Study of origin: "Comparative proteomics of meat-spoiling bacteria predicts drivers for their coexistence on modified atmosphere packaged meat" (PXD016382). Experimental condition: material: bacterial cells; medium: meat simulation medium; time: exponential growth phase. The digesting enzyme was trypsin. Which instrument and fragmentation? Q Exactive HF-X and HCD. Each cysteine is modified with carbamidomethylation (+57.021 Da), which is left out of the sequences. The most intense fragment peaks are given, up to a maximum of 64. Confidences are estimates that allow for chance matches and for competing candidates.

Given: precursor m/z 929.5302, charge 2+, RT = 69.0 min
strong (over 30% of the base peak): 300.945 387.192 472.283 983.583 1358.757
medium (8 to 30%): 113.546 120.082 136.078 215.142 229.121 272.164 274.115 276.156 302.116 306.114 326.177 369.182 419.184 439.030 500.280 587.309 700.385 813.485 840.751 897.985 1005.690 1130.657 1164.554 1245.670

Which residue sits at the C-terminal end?
Lysine (K)

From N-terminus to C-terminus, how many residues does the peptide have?
17 residues.

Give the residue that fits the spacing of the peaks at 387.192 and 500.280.
Gap: 113.088 | Match: leucine or isoleucine (L/I) | Residue mass: 113.084

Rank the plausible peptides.
IDTGLLDFGLIIDPVEK - 0.99

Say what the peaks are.
120.082 immonium F, 229.121 b2, 272.164 internal-TGL, 276.156 y2, 326.177 internal-IDP, 369.182 b4-H2O, 387.192 b4, 472.283 y4, 500.280 b5, 587.309 y5, 700.385 y6, 813.485 y7, 983.583 y9, 1130.657 y10, 1245.670 y11, 1358.757 y12

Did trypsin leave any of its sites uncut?
Zero.